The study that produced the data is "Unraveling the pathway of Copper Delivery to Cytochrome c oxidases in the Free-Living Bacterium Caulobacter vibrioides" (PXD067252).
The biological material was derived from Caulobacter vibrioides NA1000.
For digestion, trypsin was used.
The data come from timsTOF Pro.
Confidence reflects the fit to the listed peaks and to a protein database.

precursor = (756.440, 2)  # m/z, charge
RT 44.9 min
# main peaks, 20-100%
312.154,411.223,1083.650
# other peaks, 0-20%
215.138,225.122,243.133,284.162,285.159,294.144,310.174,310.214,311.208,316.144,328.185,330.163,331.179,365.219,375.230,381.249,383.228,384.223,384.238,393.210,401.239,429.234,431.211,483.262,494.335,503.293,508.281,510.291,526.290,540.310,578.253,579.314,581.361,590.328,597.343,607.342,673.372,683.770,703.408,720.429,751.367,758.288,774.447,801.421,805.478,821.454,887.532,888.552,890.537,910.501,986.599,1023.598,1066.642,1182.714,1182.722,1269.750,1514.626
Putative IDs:
1. ELSVPVIALSQLSR - confident, 99%
Chemical formula: C67H118N18O21
Monoisotopic mass: 1510.8719 Da
Cleavages seen: 10 of 13
Stretches of unproven order: E1-L2, L12-R14
Assignments:
ion	m/z
a2+	215.138
b2-H2O+	225.122
b2+	243.133
int SVP	284.162
int PVI	310.214
b3-H2O+	312.154
b3+	330.163
y3+	375.230
int PVIA	381.249
int SVPV	383.228
a4+	401.239
b4-H2O+	411.223
b4+	429.234
int PVIAL	494.335
y4+	503.293
b5-H2O+	508.281
b5+	526.290
int PVIALS	581.361
y5+	590.328
b6-H2O+	607.342
y6+	703.408
b7-H2O+	720.429
y7+	774.447
y8+	887.532
y9+	986.599
y10+	1083.650
y11+	1182.722
y12+	1269.750